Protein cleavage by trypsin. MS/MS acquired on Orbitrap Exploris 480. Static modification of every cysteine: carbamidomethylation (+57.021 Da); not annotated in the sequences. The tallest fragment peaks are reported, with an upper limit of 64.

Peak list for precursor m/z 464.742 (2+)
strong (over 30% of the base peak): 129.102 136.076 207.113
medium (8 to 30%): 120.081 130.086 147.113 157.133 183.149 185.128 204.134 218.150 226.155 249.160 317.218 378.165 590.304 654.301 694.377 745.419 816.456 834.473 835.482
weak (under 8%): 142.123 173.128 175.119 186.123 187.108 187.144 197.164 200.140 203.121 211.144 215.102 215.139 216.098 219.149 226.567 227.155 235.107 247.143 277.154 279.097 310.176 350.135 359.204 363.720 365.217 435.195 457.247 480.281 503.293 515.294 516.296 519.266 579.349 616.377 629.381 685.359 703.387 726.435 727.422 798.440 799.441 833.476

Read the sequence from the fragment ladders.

The precursor ion at m/z 464.742 carries charge 2+, so its neutral mass is 927.469 Da.

y series read C-terminus first; origin at water plus a proton (19.018):
y1 147.113: +128.095 = K
y2 204.134: +57.021 = G
y3 317.218: +113.084 = L/I
y4 480.281: +163.063 = Y
y5 579.349: +99.068 = V
y6 694.377: +115.028 = D
How far from the last y ion to MH+? 234.10 = a mass that would fit A + Y, or F + S, or H + P

b series, reading in from the N-terminus, initial value a proton (1.007):
b2 235.107: +234.100 = a mass that would fit A + Y, or F + S, or H + P
b3 350.135: +115.028 = D

Reading, N- to C-terminus: {234.100}DVYLGK (unresolved stretches are given as masses). Each L may be isoleucine.

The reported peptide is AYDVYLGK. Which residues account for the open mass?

234.100 Da is AY, whose residues add up to 234.100.
Calculated mass 927.470 Da; observed 927.469 Da.

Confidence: almost certain, 99%
Fragment matches:
| m/z | ion |
|---|---|
| 147.113 | y1 |
| 204.134 | y2 |
| 317.218 | y3 |
| 480.281 | y4 |
| 579.349 | y5 |
| 694.377 | y6 |
| 235.107 | b2 |
| 350.135 | b3 |
| 129.102 | y1-H2O |
| 130.086 | y1-NH3 |
| 186.123 | y2-H2O |
| 187.108 | y2-NH3 |
| 207.113 | a2 |
| 378.165 | YDV internal |
| 136.076 | imm(Y) |